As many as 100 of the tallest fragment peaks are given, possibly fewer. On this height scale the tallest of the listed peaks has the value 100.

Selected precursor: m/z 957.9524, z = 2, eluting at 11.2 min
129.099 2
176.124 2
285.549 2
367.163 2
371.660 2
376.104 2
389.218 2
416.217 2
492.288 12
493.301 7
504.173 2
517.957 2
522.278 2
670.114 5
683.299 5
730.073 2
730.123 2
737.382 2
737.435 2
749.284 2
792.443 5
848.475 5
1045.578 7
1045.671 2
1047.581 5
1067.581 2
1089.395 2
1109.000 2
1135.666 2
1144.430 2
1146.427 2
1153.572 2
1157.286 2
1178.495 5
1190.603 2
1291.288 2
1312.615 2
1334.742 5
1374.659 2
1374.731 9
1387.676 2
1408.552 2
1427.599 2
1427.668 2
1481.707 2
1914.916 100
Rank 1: DGRPIVVC[Carbamidomethyl]NEGDDVAGNK
Est. probability: 0.60
Lower-ranked matches: none
Precursor neutral mass: 1913.890 Da
Fragment annotation: parent at 1914.916; y(11) at 1178.495; b(13) at 1427.599; b(7) at 737.435; b(12) at 1312.615; y(4) at 389.218; b(5)-NH3 at 522.278

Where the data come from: Sample conditions: organism: Schwanniomyces etchellsii; strain: CECT 11406; material: yeast cells. Digestion enzyme: trypsin. MS instrument: TripleTOF 6600+.